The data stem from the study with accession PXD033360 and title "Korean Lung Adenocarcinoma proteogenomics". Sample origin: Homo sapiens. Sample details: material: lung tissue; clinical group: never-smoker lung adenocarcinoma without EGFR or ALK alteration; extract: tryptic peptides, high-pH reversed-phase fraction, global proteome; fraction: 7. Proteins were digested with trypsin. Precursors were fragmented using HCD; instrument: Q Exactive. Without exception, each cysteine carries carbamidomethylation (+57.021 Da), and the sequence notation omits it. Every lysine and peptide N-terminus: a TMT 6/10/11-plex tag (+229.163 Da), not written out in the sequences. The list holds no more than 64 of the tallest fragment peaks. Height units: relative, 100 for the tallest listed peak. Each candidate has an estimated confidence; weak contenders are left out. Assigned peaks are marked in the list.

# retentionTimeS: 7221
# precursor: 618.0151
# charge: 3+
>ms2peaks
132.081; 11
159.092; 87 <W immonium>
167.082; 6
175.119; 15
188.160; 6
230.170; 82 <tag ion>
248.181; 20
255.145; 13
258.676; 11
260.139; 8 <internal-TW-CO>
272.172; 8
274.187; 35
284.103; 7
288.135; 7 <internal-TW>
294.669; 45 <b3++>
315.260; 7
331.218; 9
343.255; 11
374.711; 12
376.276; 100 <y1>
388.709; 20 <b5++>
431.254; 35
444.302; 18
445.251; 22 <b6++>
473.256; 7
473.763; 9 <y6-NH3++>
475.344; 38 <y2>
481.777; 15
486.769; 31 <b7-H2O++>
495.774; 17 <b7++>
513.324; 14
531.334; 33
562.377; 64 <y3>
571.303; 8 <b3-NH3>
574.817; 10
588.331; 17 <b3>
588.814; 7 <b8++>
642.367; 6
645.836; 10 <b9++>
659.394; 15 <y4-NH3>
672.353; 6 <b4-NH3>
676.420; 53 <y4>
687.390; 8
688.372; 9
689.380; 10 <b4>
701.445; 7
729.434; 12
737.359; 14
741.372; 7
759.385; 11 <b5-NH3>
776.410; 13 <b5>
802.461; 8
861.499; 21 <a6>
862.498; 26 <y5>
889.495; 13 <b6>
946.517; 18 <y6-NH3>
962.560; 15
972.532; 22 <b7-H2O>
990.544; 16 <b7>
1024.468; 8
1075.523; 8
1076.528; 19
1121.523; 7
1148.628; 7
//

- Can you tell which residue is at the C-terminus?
  K, lysine.

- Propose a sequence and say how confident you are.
  RSDTSLTWNSVK, probability 99%

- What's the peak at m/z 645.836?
  The peak at m/z 645.836 is b9++: the first 9 residues (RSDTSLTWN), charge 2+.

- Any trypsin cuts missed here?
  Yes, 1: after R1.

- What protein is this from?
  Lactotransferrin (LTF, P02788), residues 462 to 473.

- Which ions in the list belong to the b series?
  b3, b4, b5, b6, b7, b8 and b9.